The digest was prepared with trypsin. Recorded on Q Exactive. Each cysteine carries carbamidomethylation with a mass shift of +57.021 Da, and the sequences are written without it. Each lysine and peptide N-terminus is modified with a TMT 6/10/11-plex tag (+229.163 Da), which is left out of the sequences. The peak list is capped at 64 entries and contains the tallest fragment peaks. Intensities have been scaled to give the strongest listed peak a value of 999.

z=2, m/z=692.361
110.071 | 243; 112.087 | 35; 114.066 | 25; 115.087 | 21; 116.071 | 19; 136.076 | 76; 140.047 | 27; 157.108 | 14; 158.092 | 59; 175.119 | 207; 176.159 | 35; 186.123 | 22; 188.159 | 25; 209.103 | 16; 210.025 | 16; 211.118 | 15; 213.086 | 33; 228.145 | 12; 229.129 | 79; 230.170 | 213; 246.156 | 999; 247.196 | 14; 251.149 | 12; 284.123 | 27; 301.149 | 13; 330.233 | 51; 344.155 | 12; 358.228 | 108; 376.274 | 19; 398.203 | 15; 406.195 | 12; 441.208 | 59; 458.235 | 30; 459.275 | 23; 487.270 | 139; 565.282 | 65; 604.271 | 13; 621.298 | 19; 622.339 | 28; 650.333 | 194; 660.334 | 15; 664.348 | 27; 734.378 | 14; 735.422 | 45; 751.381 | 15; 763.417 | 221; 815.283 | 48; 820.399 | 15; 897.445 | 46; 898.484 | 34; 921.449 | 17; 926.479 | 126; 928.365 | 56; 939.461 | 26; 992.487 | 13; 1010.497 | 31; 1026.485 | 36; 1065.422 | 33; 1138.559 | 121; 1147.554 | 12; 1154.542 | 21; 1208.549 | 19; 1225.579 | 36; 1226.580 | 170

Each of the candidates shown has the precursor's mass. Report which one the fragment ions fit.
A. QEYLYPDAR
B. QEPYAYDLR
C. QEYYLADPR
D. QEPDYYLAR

Answer: A
Count of matched b and y ions: 13 for A, 5 for B, 9 for C and 7 for D.

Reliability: 99%
Ion assignments: 175.119 is y1, 246.156 is y2, 458.235 is y4, 621.298 is y5, 734.378 is y6, 897.445 is y7, 1026.485 is y8, 358.228 is b1, 487.270 is b2, 650.333 is b3, 763.417 is b4, 926.479 is b5, 1138.559 is b7, 157.108 is y1-H2O, 158.092 is y1-NH3, 228.145 is y2-H2O, 229.129 is y2-NH3, 344.155 is y3-NH3, 441.208 is y4-NH3, 604.271 is y5-NH3, 330.233 is a1, 459.275 is a2, 622.339 is a3, 735.422 is a4, 898.484 is a5, 213.086 is PD internal, 284.123 is PDA internal, 406.195 is EYL internal, 112.087 is imm R-NH3, 136.076 is imm Y, 230.170 is whole tag